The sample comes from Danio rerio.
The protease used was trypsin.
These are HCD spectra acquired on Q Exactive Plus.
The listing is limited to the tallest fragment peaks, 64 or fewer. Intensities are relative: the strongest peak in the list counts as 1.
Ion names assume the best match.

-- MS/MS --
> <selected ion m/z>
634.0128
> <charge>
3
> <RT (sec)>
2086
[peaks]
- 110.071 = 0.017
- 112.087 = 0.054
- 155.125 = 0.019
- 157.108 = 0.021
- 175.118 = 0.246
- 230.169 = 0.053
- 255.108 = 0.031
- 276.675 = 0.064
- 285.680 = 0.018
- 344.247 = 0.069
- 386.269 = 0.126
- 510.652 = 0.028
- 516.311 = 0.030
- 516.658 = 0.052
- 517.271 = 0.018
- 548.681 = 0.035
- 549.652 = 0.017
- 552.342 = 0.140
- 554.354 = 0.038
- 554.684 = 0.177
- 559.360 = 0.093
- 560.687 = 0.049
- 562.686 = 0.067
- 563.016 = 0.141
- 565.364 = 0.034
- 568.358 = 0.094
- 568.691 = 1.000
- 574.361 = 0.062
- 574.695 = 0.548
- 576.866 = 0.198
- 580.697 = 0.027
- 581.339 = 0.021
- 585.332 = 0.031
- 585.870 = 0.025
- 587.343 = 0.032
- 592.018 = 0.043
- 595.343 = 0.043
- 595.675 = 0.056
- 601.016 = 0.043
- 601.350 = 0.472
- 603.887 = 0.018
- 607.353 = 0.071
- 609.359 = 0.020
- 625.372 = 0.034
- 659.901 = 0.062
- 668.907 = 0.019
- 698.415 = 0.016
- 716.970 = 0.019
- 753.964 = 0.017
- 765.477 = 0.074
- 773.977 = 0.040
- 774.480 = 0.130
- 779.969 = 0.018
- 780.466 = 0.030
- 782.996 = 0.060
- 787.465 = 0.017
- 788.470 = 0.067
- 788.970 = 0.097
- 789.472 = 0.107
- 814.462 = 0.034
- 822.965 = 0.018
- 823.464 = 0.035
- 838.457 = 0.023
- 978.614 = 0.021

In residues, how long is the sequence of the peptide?
It contains 11 residues.

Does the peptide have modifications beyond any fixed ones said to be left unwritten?
Yep: a TMT 6/10/11-plex tag on the N-terminus, phosphorylation on S3, a TMT 6/10/11-plex tag on K5 and phosphorylation on S7.

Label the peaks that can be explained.
y1	175.118
y4	516.311
b1	386.269
b6²⁺	609.359
y1-H2O	157.108
y5-H3PO4	585.332
y6-H3PO4	698.415
y8-H3PO4²⁺	576.866
b3-H3PO4	552.342
b3-H3PO4²⁺	276.675
b10-H3PO4²⁺	814.462
parent-H3PO4³⁺	601.350
Imm-R-NH3	112.087
intact tag	230.169

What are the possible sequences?
[TMT6plex]-RPS[Phospho]PK[TMT6plex]LS[Phospho]LLDR
Certainty: firm

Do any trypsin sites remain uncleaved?
1 altogether: after K5.

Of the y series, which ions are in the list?
y1 and y4.

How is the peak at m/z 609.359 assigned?
The peak at m/z 609.359 comes from b6²⁺, that is, the first 6 residues (RPSPKL), charge 2+.

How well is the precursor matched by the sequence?
Error in ppm: +0.8 (calculated m/z 634.0123).